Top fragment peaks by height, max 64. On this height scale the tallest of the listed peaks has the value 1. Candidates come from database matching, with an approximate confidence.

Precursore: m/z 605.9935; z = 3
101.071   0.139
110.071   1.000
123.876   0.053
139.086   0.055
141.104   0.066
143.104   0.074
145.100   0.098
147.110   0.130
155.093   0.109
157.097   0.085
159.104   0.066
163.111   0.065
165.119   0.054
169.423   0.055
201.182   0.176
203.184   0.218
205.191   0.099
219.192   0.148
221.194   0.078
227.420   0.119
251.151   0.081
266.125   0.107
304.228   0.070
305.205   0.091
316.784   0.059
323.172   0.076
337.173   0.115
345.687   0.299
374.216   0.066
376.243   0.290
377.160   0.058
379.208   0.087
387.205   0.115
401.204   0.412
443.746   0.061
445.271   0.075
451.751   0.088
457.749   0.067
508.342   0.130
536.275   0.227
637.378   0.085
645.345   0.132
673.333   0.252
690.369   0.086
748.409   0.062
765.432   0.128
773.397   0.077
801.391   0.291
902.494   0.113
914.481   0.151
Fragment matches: 508.342: y2 +GK[+304.2054], 637.378: y3 +E, 765.432: y4 +Q, 902.494: y5 +H, 451.751: y5++, 376.243: b1 +[+304.2054]-A, 536.275: b2 +C[+57.0215], 673.333: b3 +H, 337.173: b3++, 801.391: b4 +Q, 401.204: b4++, 914.481: b5 +L, 457.749: b5++, 748.409: y4-NH3, 374.216: y4-H2O++, 645.345: a3, 773.397: a4, 266.125: internal-HQ, 379.208: internal-HQL, 101.071: imm(Q), 110.071: imm(H)
Peptide call: [+304.2054]-AC[+57.0215]HQLHQEGK[+304.2054] [0.99]
Modified residues: an iTRAQ 8-plex tag on the N-terminus, carbamidomethylation on C2 and an iTRAQ 8-plex tag on K10
Chemical formula: C63[13C]14H126N24[15N]2O22S
Explained intensity: 59%
Precursor neutral mass: 1814.959 Da

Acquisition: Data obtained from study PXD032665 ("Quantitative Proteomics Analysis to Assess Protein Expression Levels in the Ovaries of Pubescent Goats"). Organism: Capra hircus. Sample conditions: strain: Anhui white goat; material: ovary; itraq mix: prepubertal and pubertal ovaries. Proteins were digested with trypsin. The peptides were measured on Q Exactive HF.